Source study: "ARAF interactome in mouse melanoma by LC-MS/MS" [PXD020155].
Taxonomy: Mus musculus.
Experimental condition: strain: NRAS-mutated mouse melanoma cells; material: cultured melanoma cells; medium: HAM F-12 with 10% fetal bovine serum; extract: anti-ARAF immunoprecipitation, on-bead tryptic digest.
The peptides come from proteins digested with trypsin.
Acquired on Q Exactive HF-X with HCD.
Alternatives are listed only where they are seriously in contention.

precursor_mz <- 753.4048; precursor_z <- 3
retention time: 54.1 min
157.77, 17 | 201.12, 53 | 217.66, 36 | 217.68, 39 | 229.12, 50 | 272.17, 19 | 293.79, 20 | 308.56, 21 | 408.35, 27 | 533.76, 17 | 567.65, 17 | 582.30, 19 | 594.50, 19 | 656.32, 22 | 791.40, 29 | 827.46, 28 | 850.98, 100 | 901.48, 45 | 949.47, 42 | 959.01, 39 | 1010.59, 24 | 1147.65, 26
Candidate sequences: {"LDIDTPDIDIHGPEGKLKGPK": "90%"}
Theoretical neutral mass: 2257.1954 Da
Explained intensity: 47%
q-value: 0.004
Species: Mus musculus
Fragment matches:
| m/z | ion |
|---|---|
| 201.12 | a2 |
| 229.12 | b2 |
| 850.98 | y16 2+ |
| 901.48 | y17 2+ |
| 959.01 | y18 2+ |
| 1010.59 | y10 |
| 1147.65 | y11 |